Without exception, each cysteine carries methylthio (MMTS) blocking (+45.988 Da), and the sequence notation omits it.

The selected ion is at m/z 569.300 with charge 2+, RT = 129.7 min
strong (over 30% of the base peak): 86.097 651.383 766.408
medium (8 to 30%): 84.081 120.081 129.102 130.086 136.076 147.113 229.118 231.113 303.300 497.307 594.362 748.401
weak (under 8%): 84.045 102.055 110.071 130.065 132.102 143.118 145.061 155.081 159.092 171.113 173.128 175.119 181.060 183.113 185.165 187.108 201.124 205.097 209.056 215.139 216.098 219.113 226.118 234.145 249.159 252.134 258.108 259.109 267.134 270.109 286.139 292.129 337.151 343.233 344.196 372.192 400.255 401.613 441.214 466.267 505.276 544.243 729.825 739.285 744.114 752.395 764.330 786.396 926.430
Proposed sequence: (pyro)-QFIDGPPGPVK (0.99)
Modified residues: cyclisation to pyroglutamate on the N-terminus
Elemental formula: C54H80N12O15
Calculated mass: 1136.5866 Da
Intensity explained: 71%
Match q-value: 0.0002
From protein: Rac GTPase-activating protein 1 (Racgap1, Q9WVM1)
Position in protein: 190-200
Order taken from the database: Q1-F2, P9-V10
Ion assignments: 84.045 a1, 84.081 imm(K-NH3), 86.097 imm(L/I), 120.081 imm(F), 129.102 y1-H2O, 130.086 y1-NH3, 147.113 y1, 155.081 int(GP), 201.124 int(ID-CO), 229.118 int(ID), 231.113 a2, 249.159 y5(2+), 252.134 int(GPP), 259.109 b2, 270.109 int(DGP), 286.139 int(IDG), 343.233 y3, 344.196 a3, 372.192 b3, 400.255 y4, 497.307 y5, 505.276 y10-NH3(2+), 544.243 b5, 594.362 y6, 651.383 y7, 748.401 y8-H2O, 766.408 y8

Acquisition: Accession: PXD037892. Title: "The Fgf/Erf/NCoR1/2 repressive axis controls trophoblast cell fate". The material is from Mus musculus. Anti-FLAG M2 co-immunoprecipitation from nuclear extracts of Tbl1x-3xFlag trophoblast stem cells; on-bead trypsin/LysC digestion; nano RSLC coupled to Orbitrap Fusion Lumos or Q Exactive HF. Sample conditions: strain: TSGFP trophoblast stem cell line; material: trophoblast stem cells; genotype: Tbl1x-3xFlag overexpression; treatment: PD0325901; dose: 3 µM; extract: anti-FLAG co-immunoprecipitation of nuclear extract, on-bead digest; method: Q Exactive HF. enzyme=trypsin. Fragmentation | HCD.